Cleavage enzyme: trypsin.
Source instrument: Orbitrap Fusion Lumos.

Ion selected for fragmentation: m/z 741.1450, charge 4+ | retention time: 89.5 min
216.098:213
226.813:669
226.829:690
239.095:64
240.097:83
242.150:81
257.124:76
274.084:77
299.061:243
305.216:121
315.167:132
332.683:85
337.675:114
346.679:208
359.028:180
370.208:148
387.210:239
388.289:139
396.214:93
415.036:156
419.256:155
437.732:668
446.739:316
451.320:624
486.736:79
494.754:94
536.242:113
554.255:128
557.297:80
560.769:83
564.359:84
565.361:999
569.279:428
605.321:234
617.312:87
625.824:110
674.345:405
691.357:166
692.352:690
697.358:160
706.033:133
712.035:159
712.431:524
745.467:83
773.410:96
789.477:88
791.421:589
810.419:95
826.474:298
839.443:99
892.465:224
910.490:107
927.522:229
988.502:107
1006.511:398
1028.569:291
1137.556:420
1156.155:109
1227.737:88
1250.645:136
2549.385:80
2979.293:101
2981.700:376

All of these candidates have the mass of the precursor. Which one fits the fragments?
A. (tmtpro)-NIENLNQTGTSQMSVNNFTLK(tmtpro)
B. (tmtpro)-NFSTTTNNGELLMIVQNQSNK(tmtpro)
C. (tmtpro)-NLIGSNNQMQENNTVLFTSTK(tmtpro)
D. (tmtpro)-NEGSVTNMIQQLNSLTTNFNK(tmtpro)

The answer is D.

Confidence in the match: 99%
Ions assigned: 216.098 is internal TN, 242.150 is internal IQ, 257.124 is internal QQ, 305.216 is whole tag, 315.167 is internal VTN, 370.208 is internal IQQ, 419.256 is b1, 451.320 is y1, 565.361 is y2, 605.321 is b3, 674.345 is b4-H2O, 692.352 is b4, 712.431 is y3, 773.410 is b5-H2O, 791.421 is b5, 826.474 is y4, 892.465 is b6, 910.490 is y5-NH3, 927.522 is y5, 988.502 is b7-H2O, 1006.511 is b7, 1028.569 is y6, 1137.556 is b8, 1250.645 is b9